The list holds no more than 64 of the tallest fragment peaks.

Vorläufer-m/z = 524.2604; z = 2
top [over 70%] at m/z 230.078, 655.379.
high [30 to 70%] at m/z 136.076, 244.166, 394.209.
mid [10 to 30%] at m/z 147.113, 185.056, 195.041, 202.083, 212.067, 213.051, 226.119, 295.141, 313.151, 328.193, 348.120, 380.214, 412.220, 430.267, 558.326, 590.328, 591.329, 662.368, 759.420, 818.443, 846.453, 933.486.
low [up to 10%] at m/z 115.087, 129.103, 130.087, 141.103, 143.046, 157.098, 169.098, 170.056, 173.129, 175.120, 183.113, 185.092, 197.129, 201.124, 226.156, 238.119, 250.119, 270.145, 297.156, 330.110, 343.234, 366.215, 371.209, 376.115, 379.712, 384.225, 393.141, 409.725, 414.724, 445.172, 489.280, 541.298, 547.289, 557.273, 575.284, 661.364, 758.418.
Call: DNYPQSVPK
Posterior probability: 0.99
Also possible: none
Mods: none; Chemical formula: C46H70N12O16; Intensity explained: 64%; Bond coverage: 7 of 8; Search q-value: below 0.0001; Source protein: Unconventional myosin-Ic (myo1cb, A0A286Y9H2); Organism: Danio rerio
Assigned peaks:
y1-18: 129.10
y1-17: 130.09
imm. Y: 136.08
y1: 147.11
int. VP: 197.13
a2: 202.08
b2-18: 212.07
b2-17: 213.05
int. PQ: 226.12
y2-18: 226.16
b2: 230.08
y2: 244.17
int. PQS-18: 295.14
int. PQS: 313.15
y6^2: 328.19
y3: 343.23
b3-17: 376.12
b3: 393.14
y7^2: 409.73
int. PQSV: 412.22
y4: 430.27
y5-17: 541.30
y5: 558.33
y6: 655.38
y7: 818.44
Probably mixed in: LSSPATLNSR [z=2] - y1 175.12, b2 201.12, y4 489.28, y5 590.33, y6 661.36, y7 758.42

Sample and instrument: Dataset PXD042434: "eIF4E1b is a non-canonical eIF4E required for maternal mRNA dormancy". Sample origin: Danio rerio. Peptides were produced with trypsin as the protease. The fragments were produced by HCD.